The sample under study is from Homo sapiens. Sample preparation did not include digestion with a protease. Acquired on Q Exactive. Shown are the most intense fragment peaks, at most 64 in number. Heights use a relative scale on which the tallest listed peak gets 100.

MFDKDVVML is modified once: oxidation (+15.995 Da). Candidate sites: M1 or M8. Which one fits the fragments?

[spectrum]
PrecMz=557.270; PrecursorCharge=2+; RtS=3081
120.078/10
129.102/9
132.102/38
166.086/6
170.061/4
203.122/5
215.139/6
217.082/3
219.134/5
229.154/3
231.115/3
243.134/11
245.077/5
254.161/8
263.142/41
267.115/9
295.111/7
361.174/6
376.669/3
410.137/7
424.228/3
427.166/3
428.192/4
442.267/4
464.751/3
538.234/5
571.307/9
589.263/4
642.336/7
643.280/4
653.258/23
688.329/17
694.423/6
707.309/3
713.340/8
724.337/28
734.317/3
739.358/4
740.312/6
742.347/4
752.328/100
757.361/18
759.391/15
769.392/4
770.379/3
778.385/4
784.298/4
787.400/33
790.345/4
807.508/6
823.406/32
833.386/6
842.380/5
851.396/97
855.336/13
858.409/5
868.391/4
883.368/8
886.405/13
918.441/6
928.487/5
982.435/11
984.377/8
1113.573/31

It sits on M1: M(+15.99)FDKDVVML. The evidence from y2 at 263.142, b6 at 752.328 and b7 at 851.396 fits M1 and not M8.

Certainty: confident, 99%
Matched peaks: {"120.078": "Imm-F", "132.102": "y1", "203.122": "VM-CO internal", "231.115": "VM internal", "263.142": "y2", "267.115": "a2", "295.111": "b2", "376.669": "b6^2", "410.137": "b3", "442.267": "KDVV internal", "538.234": "b4", "589.263": "b5-CH4SO", "653.258": "b5", "688.329": "b6-CH4SO", "724.337": "a6", "734.317": "b6-H2O", "752.328": "b6", "787.400": "b7-CH4SO", "823.406": "a7", "833.386": "b7-H2O", "851.396": "b7", "918.441": "b8-CH4SO", "982.435": "b8"}